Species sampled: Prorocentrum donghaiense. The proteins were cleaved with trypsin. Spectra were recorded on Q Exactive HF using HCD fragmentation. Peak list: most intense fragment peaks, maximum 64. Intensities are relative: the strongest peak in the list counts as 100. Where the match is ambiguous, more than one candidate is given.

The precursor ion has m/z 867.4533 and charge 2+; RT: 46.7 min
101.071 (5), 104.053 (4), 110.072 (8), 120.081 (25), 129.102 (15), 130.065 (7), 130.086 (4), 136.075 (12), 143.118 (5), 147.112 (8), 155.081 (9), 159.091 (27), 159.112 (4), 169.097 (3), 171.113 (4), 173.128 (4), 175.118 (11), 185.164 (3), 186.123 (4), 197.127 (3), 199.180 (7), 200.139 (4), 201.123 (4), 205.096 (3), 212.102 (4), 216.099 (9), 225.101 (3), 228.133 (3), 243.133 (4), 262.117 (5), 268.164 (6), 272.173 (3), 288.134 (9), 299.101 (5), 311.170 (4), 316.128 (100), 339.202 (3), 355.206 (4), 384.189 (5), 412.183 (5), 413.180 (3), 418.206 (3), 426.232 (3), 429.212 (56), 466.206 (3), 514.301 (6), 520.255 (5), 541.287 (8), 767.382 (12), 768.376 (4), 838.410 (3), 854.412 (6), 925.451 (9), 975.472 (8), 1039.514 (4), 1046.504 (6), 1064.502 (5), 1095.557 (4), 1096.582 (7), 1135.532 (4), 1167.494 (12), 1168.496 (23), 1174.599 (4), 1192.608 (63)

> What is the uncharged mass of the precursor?
With 1.00728 as the proton mass, (m/z − 1.00728) × 2 = 1732.892 Da.

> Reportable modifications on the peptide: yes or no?
Nope.

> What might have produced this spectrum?
WELIPGIASPEWHAK 99%

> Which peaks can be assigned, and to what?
[(316.128, "b2"), (1192.608, "y11"), (429.212, "b3"), (159.091, "imm(W)"), (129.102, "y1-H2O"), (767.382, "y6"), (925.451, "y8"), (288.134, "a2"), (155.081, "internal PG"), (147.112, "y1"), (110.072, "imm(H)"), (541.287, "y4"), (268.164, "internal IPG"), (854.412, "y7"), (143.118, "internal GI-CO"), (171.113, "internal GI"), (243.133, "internal EL"), (200.139, "y2-H2O"), (355.206, "y3"), (130.086, "y1-NH3"), (1174.599, "y11-H2O"), (1095.557, "y10"), (201.123, "y2-NH3"), (339.202, "internal PGIA"), (413.180, "internal PEW"), (426.232, "internal PGIAS")]